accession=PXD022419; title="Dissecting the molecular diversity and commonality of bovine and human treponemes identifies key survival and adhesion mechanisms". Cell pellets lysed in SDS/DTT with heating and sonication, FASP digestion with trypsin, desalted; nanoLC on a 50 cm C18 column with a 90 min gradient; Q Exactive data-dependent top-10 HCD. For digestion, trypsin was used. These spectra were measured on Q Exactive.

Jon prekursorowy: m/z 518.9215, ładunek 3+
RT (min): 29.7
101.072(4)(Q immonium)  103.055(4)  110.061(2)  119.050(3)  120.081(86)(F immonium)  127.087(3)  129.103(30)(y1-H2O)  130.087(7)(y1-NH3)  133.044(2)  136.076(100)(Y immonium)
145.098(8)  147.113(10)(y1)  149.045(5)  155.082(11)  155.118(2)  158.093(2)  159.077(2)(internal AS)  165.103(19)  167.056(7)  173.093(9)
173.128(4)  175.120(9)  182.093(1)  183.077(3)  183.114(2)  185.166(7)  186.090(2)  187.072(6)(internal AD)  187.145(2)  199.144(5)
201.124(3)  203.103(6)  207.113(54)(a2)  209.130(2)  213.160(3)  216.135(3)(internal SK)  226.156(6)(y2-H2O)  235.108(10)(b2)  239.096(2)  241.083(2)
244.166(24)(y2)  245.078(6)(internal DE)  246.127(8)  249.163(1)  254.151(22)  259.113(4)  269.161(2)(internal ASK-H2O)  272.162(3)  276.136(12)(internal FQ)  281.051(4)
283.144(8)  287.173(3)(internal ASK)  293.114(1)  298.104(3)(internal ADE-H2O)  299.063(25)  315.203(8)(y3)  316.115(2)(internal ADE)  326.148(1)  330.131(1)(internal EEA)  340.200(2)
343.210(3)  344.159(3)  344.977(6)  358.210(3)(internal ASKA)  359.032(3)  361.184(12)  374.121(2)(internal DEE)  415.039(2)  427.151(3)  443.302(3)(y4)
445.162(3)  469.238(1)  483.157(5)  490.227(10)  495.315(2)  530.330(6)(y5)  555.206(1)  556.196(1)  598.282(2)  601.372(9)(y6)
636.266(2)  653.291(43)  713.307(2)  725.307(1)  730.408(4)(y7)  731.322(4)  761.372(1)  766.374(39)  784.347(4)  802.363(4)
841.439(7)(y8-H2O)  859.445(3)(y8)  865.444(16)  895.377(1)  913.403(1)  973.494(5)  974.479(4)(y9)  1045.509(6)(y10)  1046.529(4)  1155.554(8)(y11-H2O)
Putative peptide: AYFQADEEASKAPK (near certain, 99%)
Theoretical neutral mass: 1553.7362 Da
Mass error: +4.2 ppm
Intensity explained: 52%
Backbone bonds with an ion: 11 of 13
Source protein: LemA family protein (lemA, A0A0B7H0X4)
Stretches of unproven order: A1-Y2, F3-Q4